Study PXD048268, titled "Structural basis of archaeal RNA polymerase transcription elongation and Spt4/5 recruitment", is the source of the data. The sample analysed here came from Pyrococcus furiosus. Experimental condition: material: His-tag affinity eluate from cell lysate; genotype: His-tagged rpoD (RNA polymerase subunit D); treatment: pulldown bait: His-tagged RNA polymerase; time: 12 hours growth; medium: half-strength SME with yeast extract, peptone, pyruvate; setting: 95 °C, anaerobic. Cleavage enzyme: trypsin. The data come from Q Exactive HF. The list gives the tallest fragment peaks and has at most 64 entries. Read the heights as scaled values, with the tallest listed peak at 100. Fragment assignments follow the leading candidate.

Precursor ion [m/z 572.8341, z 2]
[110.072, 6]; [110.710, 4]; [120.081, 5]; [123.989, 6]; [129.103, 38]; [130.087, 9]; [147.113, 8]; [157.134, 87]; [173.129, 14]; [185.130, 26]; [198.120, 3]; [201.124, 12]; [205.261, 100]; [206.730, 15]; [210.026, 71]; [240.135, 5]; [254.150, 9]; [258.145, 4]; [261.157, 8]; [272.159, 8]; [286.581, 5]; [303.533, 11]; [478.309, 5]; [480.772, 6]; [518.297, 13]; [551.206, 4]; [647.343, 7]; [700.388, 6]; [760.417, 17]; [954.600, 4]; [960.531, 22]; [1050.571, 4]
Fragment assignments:
y1+ +K	147.113
y2+ +N	261.157
y4+ +KE	518.297
y5+ +E	647.343
y6+ +I	760.417
y8+ +SL	960.531
y8++	480.772
b2+ +AI	185.130
b3+ +S	272.159
y1-H2O+	129.103
y1-NH3+	130.087
b3-H2O+	254.150
a2+	157.134
internal IS-CO	173.129
internal IS	201.124
internal EK-H2O	240.135
internal EK	258.145
Candidate: AISLIEKENK
Assignment confidence: 99%
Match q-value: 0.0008; Observed mass: 1143.654 Da; Order not shown by the fragments: A1-I2, K7-E8